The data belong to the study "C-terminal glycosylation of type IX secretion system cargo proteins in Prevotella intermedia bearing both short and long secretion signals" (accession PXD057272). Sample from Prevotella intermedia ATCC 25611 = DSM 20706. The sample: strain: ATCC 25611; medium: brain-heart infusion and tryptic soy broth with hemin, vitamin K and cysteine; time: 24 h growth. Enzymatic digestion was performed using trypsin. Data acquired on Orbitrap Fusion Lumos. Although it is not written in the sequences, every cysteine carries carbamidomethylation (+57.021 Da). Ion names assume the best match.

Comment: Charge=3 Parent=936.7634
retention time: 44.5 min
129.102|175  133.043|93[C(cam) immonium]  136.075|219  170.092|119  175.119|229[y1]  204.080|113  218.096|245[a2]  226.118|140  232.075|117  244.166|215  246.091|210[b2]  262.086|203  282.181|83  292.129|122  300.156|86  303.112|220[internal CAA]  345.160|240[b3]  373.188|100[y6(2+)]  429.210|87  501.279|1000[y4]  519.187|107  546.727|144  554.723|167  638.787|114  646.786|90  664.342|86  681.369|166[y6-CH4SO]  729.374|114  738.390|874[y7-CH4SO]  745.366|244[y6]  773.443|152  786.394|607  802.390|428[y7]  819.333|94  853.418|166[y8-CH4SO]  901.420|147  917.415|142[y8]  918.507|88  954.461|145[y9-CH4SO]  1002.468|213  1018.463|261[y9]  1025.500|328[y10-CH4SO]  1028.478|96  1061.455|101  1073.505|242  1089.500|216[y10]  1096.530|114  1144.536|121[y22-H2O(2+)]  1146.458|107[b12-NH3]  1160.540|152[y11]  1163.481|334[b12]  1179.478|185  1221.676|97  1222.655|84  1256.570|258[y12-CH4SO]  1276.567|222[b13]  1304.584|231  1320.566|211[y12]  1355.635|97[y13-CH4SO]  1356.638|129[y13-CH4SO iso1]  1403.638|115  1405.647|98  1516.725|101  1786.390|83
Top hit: NMVTGAAQM[Oxidation]DGAILVCAATDGPM[Oxidation]PQTR (0.95)
Modifications: oxidation on M9 and oxidation on M23
Formula: C113H190N34O41S4
Calculated monoisotopic mass: 2807.2711 Da
Precursor error: -1.0 ppm
Intensity explained: 56%
Bonds covered: 13 of 26
Source protein: Elongation factor Tu (tuf, A0A2G9IHV0)
Position in protein: 93-119
Organism: Prevotella intermedia
Neutral mass: 2807.268 Da